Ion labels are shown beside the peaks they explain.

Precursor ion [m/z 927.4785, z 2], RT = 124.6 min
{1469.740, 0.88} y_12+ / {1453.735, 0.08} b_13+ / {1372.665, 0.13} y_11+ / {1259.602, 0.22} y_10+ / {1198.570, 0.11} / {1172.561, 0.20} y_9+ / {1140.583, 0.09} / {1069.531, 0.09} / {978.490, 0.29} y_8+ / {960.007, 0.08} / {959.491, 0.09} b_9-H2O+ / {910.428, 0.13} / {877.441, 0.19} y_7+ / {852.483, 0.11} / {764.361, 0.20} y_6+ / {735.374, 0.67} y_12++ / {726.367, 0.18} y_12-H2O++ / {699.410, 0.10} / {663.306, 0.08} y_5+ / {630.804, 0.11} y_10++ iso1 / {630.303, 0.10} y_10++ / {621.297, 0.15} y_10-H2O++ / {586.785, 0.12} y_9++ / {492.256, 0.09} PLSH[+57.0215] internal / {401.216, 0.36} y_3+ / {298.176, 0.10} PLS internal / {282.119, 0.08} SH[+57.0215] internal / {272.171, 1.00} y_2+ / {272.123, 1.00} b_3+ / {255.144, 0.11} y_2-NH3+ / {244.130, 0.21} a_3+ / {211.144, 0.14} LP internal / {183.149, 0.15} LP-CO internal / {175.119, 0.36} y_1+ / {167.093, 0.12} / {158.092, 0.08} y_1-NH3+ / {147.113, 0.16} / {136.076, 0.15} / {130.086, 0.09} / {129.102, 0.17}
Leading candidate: GDVLPLSH[+57.0215]TITFDEPR (prob. 90%)
Mods: carbamidomethylation on H8
Molecular formula: C82H128N22O27
Precursor mass error: +5.7 ppm
Bond coverage: 12 of 15
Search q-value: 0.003
From protein: Large ribosomal subunit protein eL13 (rpl-13, P91128)
Position in protein: 152-167
Neutral mass: 1852.942 Da
Order taken from the database: G1-V3, F12-D13

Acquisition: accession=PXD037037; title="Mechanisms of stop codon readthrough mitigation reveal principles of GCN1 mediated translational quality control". Organisms in this study: Caenorhabditis elegans and Homo sapiens. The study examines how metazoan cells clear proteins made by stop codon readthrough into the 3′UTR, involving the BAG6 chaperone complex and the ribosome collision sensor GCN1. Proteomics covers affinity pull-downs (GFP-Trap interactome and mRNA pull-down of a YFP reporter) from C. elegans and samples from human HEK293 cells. Protease: trypsin. MS2 spectra: HCD, acquired on Q Exactive HF.